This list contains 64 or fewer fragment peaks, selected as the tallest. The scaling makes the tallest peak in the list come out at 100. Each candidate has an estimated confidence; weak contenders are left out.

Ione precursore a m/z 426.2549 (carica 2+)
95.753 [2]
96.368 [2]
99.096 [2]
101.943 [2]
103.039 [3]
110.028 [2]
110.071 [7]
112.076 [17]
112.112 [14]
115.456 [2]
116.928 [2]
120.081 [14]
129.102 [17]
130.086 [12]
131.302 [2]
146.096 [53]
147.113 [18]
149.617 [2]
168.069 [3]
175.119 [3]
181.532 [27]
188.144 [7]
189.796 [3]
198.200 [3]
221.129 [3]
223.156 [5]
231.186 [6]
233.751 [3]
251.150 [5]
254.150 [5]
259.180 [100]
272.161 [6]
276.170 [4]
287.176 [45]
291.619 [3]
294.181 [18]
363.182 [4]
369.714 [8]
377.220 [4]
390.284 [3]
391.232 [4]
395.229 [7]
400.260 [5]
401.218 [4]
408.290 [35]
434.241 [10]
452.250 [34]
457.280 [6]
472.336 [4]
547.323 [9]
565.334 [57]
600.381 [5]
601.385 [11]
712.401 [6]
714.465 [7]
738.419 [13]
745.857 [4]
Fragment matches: y1 +K = 147.113 | y2 +F = 294.181 | y3 +T = 395.229 | y4 +G = 452.250 | y5 +I = 565.334 | y6 +F = 712.401 | b2 +(+26)-IF = 287.176 | b3 +I = 400.260 | b4 +G = 457.280 | y1-H2O = 129.102 | y1-NH3 = 130.086 | y2-H2O = 276.170 | y3-H2O = 377.220 | y4-H2O = 434.241 | y5-H2O = 547.323 | a1 = 112.112 | a2 = 259.180 | internal IGT-H2O = 254.150 | internal IGT = 272.161 | Imm-F = 120.081
Proposed sequence: (+26)-IFIGTFK [0.75]
Precursor neutral mass: 850.495 Da

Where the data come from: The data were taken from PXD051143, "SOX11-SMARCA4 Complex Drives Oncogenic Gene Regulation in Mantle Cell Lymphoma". This sample is of Homo sapiens origin. Sample conditions: strain: JVM2; material: nuclear protein extract; genotype: BioID2 only (control); treatment: doxycycline 0.1 ug/mL and biotin 50 uM; time: 24 h; extract: streptavidin pull-down of biotinylated proteins. The proteins had been digested by trypsin. Precursors were fragmented using HCD; instrument: Orbitrap Fusion Lumos.